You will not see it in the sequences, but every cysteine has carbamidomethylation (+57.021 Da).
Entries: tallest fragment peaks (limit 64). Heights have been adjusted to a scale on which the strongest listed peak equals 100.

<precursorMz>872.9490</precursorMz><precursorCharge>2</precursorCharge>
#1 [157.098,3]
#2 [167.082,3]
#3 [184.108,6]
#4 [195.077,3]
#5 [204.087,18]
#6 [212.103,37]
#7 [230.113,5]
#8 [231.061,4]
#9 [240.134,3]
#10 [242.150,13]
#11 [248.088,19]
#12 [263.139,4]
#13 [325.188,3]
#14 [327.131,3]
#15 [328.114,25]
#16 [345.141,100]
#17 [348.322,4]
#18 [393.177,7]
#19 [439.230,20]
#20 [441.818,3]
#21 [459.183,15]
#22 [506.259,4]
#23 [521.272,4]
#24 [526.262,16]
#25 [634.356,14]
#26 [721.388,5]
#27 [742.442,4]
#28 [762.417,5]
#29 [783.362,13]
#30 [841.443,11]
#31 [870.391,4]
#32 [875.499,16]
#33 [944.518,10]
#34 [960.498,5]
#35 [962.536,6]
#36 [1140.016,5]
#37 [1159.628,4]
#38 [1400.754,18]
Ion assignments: 184.108 = internal-PN-CO, 212.103 = internal-PN, 230.113 = internal-TQ, 231.061 = y2-NH3, 242.150 = b2, 248.088 = y2, 325.188 = internal-PNL, 327.131 = y3-H2O, 328.114 = y3-NH3, 345.141 = y3, 393.177 = internal-TQY, 439.230 = internal-PNLN, 459.183 = y4, 506.259 = internal-TQYI, 521.272 = internal-KTQY, 762.417 = b6, 783.362 = y7, 870.391 = y8, 875.499 = b7, 944.518 = b8-H2O, 962.536 = b8, 1400.754 = b12
Suggested sequence: LQKTQYISPNLNPND, firm
Theoretical neutral mass: 1743.8792 Da
Backbone bonds with an ion: 7 of 14
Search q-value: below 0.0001
Source protein: Telomerase protein component 1 (Tep1, P97499)
Organism: Mus musculus

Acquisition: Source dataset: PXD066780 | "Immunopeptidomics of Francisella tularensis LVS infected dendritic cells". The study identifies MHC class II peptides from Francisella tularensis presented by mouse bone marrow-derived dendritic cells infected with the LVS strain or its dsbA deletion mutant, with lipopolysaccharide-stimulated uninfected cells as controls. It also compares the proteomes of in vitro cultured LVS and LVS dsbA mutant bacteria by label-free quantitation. The experiment did not involve protease digestion of the sample. Instrument used: Q Exactive.